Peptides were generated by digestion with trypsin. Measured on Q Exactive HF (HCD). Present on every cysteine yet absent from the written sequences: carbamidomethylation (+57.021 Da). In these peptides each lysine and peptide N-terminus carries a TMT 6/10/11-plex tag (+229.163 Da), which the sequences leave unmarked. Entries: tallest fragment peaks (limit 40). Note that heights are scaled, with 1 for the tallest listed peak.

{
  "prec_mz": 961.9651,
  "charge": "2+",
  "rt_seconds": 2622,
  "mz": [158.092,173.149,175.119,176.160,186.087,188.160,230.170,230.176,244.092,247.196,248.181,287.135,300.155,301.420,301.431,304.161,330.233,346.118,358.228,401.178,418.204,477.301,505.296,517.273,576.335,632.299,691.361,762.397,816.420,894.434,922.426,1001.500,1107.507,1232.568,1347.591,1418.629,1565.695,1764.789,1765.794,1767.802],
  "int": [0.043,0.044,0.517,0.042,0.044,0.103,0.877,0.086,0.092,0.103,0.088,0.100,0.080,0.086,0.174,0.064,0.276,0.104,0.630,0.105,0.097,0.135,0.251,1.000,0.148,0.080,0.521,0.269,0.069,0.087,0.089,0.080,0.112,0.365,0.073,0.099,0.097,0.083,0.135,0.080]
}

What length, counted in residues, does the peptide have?
The peptide has 15 residues.

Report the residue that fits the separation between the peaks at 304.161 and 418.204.
The peaks are 114.043 apart, matching asparagine (N) with residue mass 114.043.

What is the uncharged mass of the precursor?
Using (m/z − 1.00728) × 2, the mass is 1921.916 Da.

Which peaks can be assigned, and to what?
158.09: y1-NH3
175.12: y1
186.09: int(GQ)
230.17: tag ion
244.09: int(NE)
287.14: y2-NH3
300.16: int(ALD)
304.16: y2
330.23: a1
346.12: int(CGQ)
358.23: b1
401.18: y3-NH3
418.20: y3
477.30: a2
505.30: b2
517.27: y4
576.34: b3
632.30: y5
691.36: b4
762.40: b5
816.42: y7
894.43: a6
922.43: b6
1001.50: y9
1107.51: b8
1232.57: y11
1347.59: y12
1418.63: y13
1565.70: y14

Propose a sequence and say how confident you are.
#1 QFADACGQALDVNER [0.99]

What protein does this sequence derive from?
Dedicator of cytokinesis protein 10 (Dock10, Q8BZN6), residues 2103 to 2117.

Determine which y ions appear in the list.
y1, y2, y3, y4, y5, y7, y9, y11, y12, y13 and y14.

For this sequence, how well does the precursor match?
Theoretical m/z = 961.9650, thus error = +0.1 ppm.